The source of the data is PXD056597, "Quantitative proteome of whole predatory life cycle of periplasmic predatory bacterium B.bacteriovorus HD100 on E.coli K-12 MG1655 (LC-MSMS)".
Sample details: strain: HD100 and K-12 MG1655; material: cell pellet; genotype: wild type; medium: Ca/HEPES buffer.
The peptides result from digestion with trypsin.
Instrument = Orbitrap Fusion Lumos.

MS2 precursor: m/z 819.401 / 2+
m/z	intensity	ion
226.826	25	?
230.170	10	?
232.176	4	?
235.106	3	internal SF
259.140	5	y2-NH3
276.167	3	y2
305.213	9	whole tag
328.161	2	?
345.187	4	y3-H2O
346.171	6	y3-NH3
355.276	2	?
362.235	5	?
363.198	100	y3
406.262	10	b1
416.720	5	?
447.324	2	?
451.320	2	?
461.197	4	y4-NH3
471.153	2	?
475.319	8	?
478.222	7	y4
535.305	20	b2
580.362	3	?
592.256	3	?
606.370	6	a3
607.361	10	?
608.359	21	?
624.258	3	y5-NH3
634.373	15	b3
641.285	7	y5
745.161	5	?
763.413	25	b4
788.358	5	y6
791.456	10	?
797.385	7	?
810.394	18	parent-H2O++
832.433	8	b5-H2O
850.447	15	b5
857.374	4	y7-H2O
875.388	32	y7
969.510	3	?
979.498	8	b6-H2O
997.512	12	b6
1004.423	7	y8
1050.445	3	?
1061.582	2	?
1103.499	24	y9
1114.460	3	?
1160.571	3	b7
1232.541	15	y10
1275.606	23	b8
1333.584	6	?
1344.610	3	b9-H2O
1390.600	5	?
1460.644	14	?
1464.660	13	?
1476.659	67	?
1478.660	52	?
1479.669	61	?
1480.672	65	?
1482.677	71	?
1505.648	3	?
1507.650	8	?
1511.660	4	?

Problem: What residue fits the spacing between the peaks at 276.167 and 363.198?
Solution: The gap is 87.031, which matches serine (S), residue mass 87.032.

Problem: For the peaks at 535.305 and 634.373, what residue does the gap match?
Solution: The gap is 99.068, which matches valine (V), residue mass 99.068.

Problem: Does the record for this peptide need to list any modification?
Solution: Yes, a TMTpro tag on the N-terminus.

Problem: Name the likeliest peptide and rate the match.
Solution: (tmtpro)-TEVESFYDSTR
Conf.: high, 99%
Other contenders: none close

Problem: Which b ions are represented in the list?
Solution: b1, b2, b3, b4, b5, b6, b7 and b8.

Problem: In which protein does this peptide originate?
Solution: Flagellar protein FliL (fliL, Q6MPP4), residues 186 to 196.